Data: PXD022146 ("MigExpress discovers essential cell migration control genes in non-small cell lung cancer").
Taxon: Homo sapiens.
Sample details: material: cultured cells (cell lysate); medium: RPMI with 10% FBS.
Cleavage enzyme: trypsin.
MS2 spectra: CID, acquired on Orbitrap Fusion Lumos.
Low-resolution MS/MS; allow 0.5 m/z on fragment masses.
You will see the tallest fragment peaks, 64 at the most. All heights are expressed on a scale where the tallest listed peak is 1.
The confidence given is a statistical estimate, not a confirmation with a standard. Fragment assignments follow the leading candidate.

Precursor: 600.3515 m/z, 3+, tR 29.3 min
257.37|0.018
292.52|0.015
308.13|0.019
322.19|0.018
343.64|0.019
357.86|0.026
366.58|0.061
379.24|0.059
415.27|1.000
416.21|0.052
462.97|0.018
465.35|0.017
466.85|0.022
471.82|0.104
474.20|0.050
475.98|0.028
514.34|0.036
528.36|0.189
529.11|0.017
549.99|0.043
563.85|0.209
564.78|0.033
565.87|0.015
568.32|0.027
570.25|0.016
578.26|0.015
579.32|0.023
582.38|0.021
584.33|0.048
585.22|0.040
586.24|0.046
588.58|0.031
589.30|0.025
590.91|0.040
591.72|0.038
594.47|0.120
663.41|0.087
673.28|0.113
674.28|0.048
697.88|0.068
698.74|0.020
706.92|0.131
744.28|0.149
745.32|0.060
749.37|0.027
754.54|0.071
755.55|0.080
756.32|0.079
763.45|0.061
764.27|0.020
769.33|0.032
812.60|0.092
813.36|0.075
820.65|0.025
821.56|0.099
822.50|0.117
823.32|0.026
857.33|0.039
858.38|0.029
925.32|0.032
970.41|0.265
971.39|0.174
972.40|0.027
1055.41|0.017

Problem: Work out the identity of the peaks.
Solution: 474.20 y4; 673.28 y6; 744.28 y7; 857.33 y8; 970.41 y9; 514.34 b2; 415.27 b5++; 471.82 b6++; 528.36 b7++; 563.85 b8++; 663.41 b10++; 706.92 b11++; 763.45 b12++; 584.33 y5-H2O; 594.47 prec-H2O+++; 674.28 y6 13C; 745.32 y7 13C; 971.39 y9 13C

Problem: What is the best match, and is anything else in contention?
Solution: (tmt)-QREADLLAAQSLVR
P(correct): 0.99

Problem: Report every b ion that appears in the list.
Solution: b2, b5, b6, b7, b8, b10, b11 and b12.

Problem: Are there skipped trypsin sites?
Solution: The missed-cleavage count is 1, with no cut after R2.